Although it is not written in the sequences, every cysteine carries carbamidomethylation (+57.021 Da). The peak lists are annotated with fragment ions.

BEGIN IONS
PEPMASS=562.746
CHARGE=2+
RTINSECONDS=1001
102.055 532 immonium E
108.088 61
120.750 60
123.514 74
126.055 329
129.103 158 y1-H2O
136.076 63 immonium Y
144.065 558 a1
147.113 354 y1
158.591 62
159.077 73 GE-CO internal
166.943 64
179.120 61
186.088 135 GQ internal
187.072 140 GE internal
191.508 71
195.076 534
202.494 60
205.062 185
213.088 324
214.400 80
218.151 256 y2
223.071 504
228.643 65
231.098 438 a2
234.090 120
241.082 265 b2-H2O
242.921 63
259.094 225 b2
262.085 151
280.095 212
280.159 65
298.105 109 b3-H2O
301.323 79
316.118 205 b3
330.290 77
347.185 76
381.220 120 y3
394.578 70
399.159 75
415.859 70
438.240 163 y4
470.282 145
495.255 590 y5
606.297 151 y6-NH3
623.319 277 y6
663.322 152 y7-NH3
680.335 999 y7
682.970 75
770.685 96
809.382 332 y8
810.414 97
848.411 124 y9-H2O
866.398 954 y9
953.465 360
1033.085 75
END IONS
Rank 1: (+42.01)-ESGEGQGGYAK, 0.99
Mods: acetylation on the N-terminus
Theoretical neutral mass: 1123.4782 Da
Protein: NAD(P) transhydrogenase, mitochondrial (NNT, Q13423)
Location: 280-290
Organism: Homo sapiens
Precursor neutral mass: 1123.477 Da

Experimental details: Sample origin: Homo sapiens. Peptides were produced with trypsin as the protease. These are HCD spectra.